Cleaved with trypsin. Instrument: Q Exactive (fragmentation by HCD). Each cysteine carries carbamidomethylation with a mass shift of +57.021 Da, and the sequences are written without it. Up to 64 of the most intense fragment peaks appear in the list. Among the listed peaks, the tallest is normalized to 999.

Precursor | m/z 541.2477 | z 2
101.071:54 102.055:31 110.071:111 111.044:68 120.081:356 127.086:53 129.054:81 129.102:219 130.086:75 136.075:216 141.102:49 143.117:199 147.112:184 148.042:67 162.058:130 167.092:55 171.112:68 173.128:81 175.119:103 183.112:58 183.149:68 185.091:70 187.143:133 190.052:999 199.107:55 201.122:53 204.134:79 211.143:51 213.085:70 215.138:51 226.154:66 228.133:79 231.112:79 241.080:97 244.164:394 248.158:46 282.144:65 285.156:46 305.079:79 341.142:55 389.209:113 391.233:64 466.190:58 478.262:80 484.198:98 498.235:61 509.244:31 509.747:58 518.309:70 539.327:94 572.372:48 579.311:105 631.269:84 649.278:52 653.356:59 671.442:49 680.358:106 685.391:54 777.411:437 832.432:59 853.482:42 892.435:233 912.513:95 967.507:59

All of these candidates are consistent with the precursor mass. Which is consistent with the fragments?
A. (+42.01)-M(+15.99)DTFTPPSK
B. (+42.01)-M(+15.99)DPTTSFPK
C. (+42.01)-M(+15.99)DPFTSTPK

B, that is, (+42.01)-M(+15.99)DPTTSFPK.

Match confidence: secure, 99%
Interpreted peaks:
y(1) 147.11
y(2) 244.16
y(3) 391.23
y(4) 478.26
y(5) 579.31
y(6) 680.36
y(7) 777.41
y(7)++ 389.21
y(8) 892.44
b(1) 190.05
b(2) 305.08
y(1)-H2O 129.10
y(1)-NH3 130.09
y(2)-H2O 226.15
b(2)-CH4SO 241.08
a(1) 162.06
precursor-CH4SO++ 509.24
int PT-CO 171.11
int DP-CO 185.09
int PT 199.11
int DP 213.09
immonium F 120.08